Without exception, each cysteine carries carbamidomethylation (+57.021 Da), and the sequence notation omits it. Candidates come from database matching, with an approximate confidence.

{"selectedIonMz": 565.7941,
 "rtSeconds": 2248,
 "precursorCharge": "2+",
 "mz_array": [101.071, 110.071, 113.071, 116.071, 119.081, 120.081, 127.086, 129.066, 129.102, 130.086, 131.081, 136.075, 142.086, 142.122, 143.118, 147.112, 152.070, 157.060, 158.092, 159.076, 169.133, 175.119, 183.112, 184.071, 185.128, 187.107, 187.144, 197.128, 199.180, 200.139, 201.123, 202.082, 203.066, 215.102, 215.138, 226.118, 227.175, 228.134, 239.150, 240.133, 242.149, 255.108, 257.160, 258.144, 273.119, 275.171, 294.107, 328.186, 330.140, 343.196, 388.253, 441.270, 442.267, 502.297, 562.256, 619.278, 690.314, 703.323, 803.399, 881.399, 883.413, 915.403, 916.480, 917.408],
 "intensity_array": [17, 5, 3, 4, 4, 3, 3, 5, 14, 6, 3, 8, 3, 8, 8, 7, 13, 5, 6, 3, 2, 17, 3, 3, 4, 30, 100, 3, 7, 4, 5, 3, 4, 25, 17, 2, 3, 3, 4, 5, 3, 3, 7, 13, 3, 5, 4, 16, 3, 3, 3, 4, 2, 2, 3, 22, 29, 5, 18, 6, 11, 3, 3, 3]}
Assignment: DVIIAGGSAGDR, probability 99%
Mods: none; Chemical formula: C46H79N15O18; Theoretical neutral mass: 1129.5728 Da; Mass error: +0.8 ppm; Intensity explained: 35%; Backbone bonds with an ion: 6 of 11; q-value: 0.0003; Protein match: Choline O-acetyltransferase (bma-cha-1, A0A0H5SEW5); Organism: Brugia malayi
Ion assignments: y1 +R at 175.119, y6 at 562.256, y7 +G at 619.278, y8 +A at 690.314, y9 +I at 803.399, y10 +I at 916.480, b2 +DV at 215.102, b3 +I at 328.186, b4 +I at 441.270, y1-NH3 at 158.092, y2-NH3 at 273.119, y3-NH3 at 330.140, a2 at 187.107, int. GGS-H2O at 184.071, int. GGS at 202.082, int. IAG at 242.149

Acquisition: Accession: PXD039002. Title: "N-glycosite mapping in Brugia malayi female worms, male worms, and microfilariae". Sample species: Brugia malayi. Sample conditions: material: microfilariae; time: microfilariae; treatment: PNGase F deglycosylation in 18O water; extract: total tryptic peptides (no enrichment). Digest: trypsin. Precursors were fragmented using HCD; instrument: Q Exactive.